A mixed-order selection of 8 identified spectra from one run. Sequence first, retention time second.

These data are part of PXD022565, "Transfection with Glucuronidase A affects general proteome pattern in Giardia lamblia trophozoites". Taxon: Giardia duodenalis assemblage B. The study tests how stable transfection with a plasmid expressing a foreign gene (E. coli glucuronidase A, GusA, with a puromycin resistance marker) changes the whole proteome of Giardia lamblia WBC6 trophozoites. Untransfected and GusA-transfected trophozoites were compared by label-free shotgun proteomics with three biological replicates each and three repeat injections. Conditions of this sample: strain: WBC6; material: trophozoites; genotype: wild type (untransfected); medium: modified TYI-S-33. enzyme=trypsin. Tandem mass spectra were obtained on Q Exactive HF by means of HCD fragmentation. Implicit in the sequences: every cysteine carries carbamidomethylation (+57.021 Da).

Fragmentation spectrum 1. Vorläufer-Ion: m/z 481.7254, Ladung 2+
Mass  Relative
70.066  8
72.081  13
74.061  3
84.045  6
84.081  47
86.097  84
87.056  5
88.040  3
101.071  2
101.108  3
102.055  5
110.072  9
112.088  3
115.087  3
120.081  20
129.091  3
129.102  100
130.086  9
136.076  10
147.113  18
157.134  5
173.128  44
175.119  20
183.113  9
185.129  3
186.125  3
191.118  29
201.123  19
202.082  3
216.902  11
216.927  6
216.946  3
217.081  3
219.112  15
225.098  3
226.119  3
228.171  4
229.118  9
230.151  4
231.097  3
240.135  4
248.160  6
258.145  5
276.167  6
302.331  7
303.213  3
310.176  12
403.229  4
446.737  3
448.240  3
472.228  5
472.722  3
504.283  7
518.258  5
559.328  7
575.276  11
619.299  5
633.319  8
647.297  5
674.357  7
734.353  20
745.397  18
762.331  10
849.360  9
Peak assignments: [(147.113, "y1 +K"), (403.229, "y3 +QQ"), (518.258, "y4 +D"), (647.297, "y5 +E"), (762.331, "y6 +D"), (201.123, "b2 +SL"), (129.102, "y1-H2O"), (130.086, "y1-NH3"), (258.145, "y2-NH3"), (183.113, "b2-H2O"), (173.128, "a2"), (472.722, "p-H2O^2"), (84.045, "immonium E-H2O"), (84.081, "immonium K-NH3"), (86.097, "immonium L/I"), (88.040, "immonium D"), (101.071, "immonium Q"), (101.108, "immonium K"), (102.055, "immonium E")]
Assignment: SLDEDQQK
Confidence: confident, 98%
Recorded at 12.0 min

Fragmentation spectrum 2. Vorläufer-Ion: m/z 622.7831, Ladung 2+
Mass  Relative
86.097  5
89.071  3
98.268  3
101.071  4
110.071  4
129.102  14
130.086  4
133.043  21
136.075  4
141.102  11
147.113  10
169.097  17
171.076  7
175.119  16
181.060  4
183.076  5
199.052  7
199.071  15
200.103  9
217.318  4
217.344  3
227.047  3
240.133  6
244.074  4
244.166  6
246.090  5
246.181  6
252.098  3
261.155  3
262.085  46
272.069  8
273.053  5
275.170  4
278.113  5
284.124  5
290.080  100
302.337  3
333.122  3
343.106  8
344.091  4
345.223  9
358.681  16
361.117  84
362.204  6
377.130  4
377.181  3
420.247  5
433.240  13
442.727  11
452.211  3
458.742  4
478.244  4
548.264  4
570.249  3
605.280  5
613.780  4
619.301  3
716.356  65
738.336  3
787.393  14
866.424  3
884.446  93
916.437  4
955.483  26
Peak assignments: [(147.113, "y1 +K"), (275.170, "y3 +GA"), (362.204, "y4 +S"), (433.240, "y5 +A"), (548.264, "y6 +D"), (619.301, "y7 +A"), (716.356, "y8 +P"), (358.681, "y8^2"), (787.393, "y9 +A"), (884.446, "y10 +P"), (442.727, "y10^2"), (955.483, "y11 +A"), (478.244, "y11^2"), (290.080, "b2 +CE"), (361.117, "b3 +A"), (129.102, "y1-H2O"), (130.086, "y1-NH3"), (272.069, "b2-H2O"), (343.106, "b3-H2O"), (133.043, "a1"), (262.085, "a2"), (333.122, "a3"), (613.780, "p-H2O^2"), (141.102, "int(AP-CO)"), (169.097, "int(AP)"), (240.133, "int(APA)"), (284.124, "int(PAD)"), (452.211, "int(PAPAD)")]
Assignment: CEAPAPADASGAK
Confidence: confident, 99%
Recorded at 14.3 min

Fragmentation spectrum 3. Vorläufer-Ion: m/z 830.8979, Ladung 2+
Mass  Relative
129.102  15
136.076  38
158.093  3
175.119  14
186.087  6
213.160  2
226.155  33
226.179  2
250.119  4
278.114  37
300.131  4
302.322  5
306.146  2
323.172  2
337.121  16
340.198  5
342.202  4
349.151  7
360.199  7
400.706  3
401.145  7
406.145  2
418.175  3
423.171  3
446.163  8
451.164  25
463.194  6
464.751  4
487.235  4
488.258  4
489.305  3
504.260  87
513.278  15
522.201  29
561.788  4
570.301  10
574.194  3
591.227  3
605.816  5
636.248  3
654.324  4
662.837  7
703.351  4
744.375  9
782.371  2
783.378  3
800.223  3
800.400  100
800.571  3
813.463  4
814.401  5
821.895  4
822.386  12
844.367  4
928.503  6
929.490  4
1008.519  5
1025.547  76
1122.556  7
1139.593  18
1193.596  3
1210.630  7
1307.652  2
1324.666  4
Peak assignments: [(175.119, "y1 +R"), (360.199, "y4 +GGA"), (488.258, "y5 +Q"), (703.351, "y7 +SQ"), (800.400, "y8 +P"), (400.706, "y8^2"), (928.503, "y9 +K"), (464.751, "y9^2"), (1025.547, "y10 +P"), (513.278, "y10^2"), (1139.593, "y11 +N"), (570.301, "y11^2"), (1210.630, "y12 +A"), (605.816, "y12^2"), (1324.666, "y13 +N"), (662.837, "y13^2"), (744.375, "y14^2 +Y"), (337.121, "b2 +(+42.01)-MY"), (451.164, "b3 +N"), (522.201, "b4 +A"), (636.248, "b5 +N"), (158.093, "y1-NH3"), (783.378, "y8-NH3"), (1008.519, "y10-NH3"), (1122.556, "y11-NH3"), (561.788, "y11-NH3^2"), (1193.596, "y12-NH3"), (1307.652, "y13-NH3"), (654.324, "y13-NH3^2"), (844.367, "b7-NH3"), (423.171, "a3"), (821.895, "p-H2O^2"), (822.386, "p-NH3^2"), (186.087, "int(NA)"), (226.155, "int(PK)"), (250.119, "int(YN-CO)"), (278.114, "int(YN)"), (300.131, "int(NAN)"), (340.198, "int(NPK)"), (349.151, "int(YNA)"), (463.194, "int(YNAN)"), (136.076, "immonium Y")]
Assignment: (+42.01)-MYNANPKPSQQGGAR
Confidence: confident, 99%
Recorded at 19.7 min

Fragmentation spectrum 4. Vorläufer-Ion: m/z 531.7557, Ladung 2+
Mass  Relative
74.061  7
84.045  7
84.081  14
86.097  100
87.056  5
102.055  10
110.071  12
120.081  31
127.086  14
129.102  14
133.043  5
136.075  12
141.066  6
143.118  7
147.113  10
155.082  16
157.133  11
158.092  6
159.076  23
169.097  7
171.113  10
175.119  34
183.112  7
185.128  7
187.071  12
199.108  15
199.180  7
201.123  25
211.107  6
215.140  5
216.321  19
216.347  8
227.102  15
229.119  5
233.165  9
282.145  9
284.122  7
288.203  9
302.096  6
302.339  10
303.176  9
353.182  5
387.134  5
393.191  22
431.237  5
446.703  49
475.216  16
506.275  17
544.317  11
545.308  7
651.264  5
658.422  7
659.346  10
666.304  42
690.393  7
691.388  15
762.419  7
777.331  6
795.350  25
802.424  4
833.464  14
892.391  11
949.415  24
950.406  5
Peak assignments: [(175.119, "y1 +R"), (393.191, "y3 +SM"), (506.275, "y4 +I"), (666.304, "y5 +C"), (795.350, "y6 +E"), (892.391, "y7 +P"), (446.703, "y7^2"), (949.415, "y8 +G"), (475.216, "y8^2"), (171.113, "b2 +IG"), (158.092, "y1-NH3"), (777.331, "y6-H2O"), (143.118, "a2"), (127.086, "int(GP-CO)"), (155.082, "int(GP)"), (183.112, "int(IS-H2O)"), (199.108, "int(PE-CO)"), (201.123, "int(IS)"), (227.102, "int(PE)"), (284.122, "int(GPE)"), (387.134, "int(PEC)"), (84.045, "immonium E-H2O"), (86.097, "immonium L/I"), (102.055, "immonium E"), (133.043, "immonium C(cam)")]
Assignment: IGPECISMR
Confidence: confident, 99%
Another precursor seems to contribute: EVAAFIQQR, charge 2, m/z 531.29; its peaks: b2 229.119, y2 303.176, y3 431.237, y4 544.317, y5 691.388, y7 833.464
Recorded at 28.0 min

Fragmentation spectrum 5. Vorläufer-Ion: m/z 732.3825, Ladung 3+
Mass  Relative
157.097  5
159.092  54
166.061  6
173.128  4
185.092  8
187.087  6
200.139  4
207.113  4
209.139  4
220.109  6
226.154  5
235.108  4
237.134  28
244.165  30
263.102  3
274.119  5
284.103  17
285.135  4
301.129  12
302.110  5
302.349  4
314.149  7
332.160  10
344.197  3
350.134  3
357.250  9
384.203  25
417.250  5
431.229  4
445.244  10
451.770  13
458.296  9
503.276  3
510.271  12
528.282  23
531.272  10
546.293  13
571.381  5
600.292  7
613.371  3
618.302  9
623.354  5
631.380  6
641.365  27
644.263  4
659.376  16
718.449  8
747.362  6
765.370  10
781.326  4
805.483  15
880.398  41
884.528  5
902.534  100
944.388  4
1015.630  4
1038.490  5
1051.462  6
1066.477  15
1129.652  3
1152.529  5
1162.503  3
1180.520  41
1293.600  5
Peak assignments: [(244.165, "y2 +PK"), (357.250, "y3 +L"), (458.296, "y4 +T"), (571.381, "y5 +L"), (718.449, "y6 +F"), (805.483, "y7 +S"), (902.534, "y8 +P"), (451.770, "y8^2"), (1129.652, "y10 +NI"), (237.134, "b2 +VH"), (384.203, "b3 +F"), (531.272, "b4 +F"), (618.302, "b5 +S"), (765.370, "b6 +F"), (880.398, "b7 +D"), (1066.477, "b8 +W"), (1180.520, "b9 +N"), (1293.600, "b10 +I"), (226.154, "y2-H2O"), (884.528, "y8-H2O"), (600.292, "b5-H2O"), (747.362, "b6-H2O"), (1162.503, "b9-H2O"), (209.139, "a2"), (503.276, "a4"), (1038.490, "a8"), (1152.529, "a9"), (157.097, "int(PS-CO)"), (185.092, "int(PS)"), (207.113, "int(FS-CO)"), (235.108, "int(FS)"), (263.102, "int(FD)"), (274.119, "int(DW-CO)"), (285.135, "int(HF)"), (301.129, "int(WN)"), (302.110, "int(DW)"), (314.149, "int(PSF-H2O)"), (332.160, "int(PSF)"), (350.134, "int(SFD)"), (445.244, "int(IPSF)"), (546.293, "int(PSFLT)"), (659.376, "int(PSFLTL)"), (159.092, "immonium W")]
Assignment: VHFFSFDWNIPSFLTLPK
Confidence: confident, 99%
Recorded at 66.1 min

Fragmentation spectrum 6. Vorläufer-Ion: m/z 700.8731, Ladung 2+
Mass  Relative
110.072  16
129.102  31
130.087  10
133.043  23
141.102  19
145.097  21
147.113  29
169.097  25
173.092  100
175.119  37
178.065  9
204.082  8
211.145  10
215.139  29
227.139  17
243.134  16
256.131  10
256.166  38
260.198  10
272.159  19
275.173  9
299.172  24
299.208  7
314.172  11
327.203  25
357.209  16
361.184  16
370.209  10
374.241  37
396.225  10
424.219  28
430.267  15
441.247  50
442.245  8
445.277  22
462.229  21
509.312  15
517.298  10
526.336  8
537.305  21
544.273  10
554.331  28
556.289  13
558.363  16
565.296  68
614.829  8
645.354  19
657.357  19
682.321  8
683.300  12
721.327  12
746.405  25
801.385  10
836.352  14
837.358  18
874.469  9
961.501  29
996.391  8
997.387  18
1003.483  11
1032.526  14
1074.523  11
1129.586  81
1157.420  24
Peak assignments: [(147.113, "y1 +K"), (430.267, "y4 +PSV"), (517.298, "y5 +S"), (645.354, "y7 +GA"), (746.405, "y8 +T"), (874.469, "y9 +Q"), (961.501, "y10 +S"), (1032.526, "y11 +A"), (1129.586, "y12 +P"), (565.296, "y12^2"), (614.829, "y13^2 +V"), (173.092, "b2 +TA"), (272.159, "b3 +V"), (129.102, "y1-H2O"), (130.087, "y1-NH3"), (314.172, "y7-H2O^2"), (556.289, "y12-H2O^2"), (145.097, "a2"), (256.131, "int(PAS)")]
Assignment: TAVPASQTGASPSVK
Confidence: confident, 99%
Another precursor seems to contribute: LECCDCVTGER, charge 2, m/z 699.78; its peaks: y1 175.119, b2 243.134, y3 361.184, y4 462.229, y6 721.327, y7 836.352, y8 996.391
Recorded at 17.9 min

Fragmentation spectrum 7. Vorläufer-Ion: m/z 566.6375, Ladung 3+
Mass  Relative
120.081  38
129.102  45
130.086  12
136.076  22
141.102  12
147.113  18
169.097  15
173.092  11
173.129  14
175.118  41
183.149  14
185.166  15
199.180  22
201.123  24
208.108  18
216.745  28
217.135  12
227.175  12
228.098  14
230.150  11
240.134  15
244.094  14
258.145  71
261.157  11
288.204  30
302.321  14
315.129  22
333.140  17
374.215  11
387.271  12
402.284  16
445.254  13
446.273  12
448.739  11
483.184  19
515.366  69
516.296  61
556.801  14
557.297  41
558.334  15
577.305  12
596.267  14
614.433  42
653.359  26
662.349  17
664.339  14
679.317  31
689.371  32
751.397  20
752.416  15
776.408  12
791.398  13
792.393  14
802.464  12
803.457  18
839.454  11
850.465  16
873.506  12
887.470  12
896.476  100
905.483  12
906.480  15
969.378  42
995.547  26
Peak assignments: [(175.118, "y1 +R"), (288.204, "y2 +L"), (516.296, "y4 +PM"), (653.359, "y5 +H"), (752.416, "y6 +V"), (839.454, "y7 +S"), (896.476, "y8 +G"), (448.739, "y8^2"), (995.547, "y9 +V"), (577.305, "y11^2 +SA"), (664.339, "y13^2 +SS"), (258.145, "b3 +SGI"), (240.134, "b3-H2O"), (230.150, "a3"), (333.140, "int(SSSA)")]
Assignment: SGILSSSAVGSVHPMLR
Confidence: confident, 99%
Recorded at 36.8 min

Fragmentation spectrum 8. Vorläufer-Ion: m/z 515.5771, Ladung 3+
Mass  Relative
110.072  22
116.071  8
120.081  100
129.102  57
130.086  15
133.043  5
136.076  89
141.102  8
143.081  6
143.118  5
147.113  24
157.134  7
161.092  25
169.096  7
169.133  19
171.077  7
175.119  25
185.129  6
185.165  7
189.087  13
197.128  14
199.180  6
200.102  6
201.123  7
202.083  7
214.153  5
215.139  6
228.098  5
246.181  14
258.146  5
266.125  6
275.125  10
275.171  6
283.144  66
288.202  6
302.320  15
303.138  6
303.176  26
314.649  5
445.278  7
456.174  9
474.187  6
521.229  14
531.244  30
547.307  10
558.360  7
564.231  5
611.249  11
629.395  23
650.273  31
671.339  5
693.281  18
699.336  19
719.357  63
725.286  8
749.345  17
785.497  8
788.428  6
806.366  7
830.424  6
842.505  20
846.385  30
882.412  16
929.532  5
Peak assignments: [(175.119, "y1 +R"), (521.229, "y3 +WC"), (650.273, "y4 +E"), (749.345, "y5 +V"), (846.385, "y6 +P"), (275.125, "b2 +HH"), (531.244, "b5 +QGA"), (266.125, "b5^2"), (314.649, "b6^2 +P"), (699.336, "b7 +A"), (671.339, "a7"), (110.072, "immonium H"), (133.043, "immonium C(cam)")]
Assignment: HHQGAPAPVEWCR
Confidence: confident, 99%
Another precursor seems to contribute: TSGGVALAVQK, charge 2, m/z 515.80; its peaks: y1 147.113, b2 189.087, y2 275.171, y4 445.278, y5 558.360, y6 629.395, y9 842.505
Recorded at 21.4 min